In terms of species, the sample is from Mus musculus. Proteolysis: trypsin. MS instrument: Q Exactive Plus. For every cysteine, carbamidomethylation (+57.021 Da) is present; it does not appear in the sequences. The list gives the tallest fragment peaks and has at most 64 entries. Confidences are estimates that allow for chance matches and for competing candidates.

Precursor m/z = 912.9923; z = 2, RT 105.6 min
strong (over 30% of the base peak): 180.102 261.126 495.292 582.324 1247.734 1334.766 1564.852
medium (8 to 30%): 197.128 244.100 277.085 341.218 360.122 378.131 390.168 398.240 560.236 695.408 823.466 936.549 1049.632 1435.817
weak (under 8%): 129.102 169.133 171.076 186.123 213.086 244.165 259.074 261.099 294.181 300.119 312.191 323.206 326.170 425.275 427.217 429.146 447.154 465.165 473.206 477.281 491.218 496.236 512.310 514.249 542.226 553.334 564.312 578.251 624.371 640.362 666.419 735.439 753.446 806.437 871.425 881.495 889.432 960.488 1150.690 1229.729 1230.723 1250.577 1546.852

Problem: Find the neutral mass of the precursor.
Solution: That works out to 1823.970 Da: (m/z − 1.00728) × 2.

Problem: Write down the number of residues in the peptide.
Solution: It contains 17 residues.

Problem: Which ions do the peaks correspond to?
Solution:
244.165	y2
341.218	y3
398.240	y4
495.292	y5
582.324	y6
695.408	y7
823.466	y8
936.549	y9
1049.632	y10
1150.690	y11
1247.734	y12
624.371	y12²⁺
1334.766	y13
1435.817	y14
1564.852	y15
261.126	b2
390.168	b3
491.218	b4
578.251	b5
889.432	b8
129.102	y1-H2O
323.206	y3-H2O
564.312	y6-H2O
806.437	y8-NH3
1229.729	y12-H2O
1546.852	y15-H2O
197.128	b2-CH4SO
326.170	b3-CH4SO
427.217	b4-CH4SO
473.206	b4-H2O
514.249	b5-CH4SO
560.236	b5-H2O
871.425	b8-H2O
259.074	M(+15.99)E-H2O internal
277.085	M(+15.99)E internal
294.181	PTL-H2O internal
312.191	PTL internal
360.122	M(+15.99)ET-H2O internal
378.131	M(+15.99)ET internal
425.275	PTLL internal
465.165	M(+15.99)ETS internal
553.334	PTLLQ internal
666.419	PTLLQI internal
1230.723	y12-H2O+i

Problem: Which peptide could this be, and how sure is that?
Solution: IM(+15.99)ETSPTLLQISPGPPK, 99%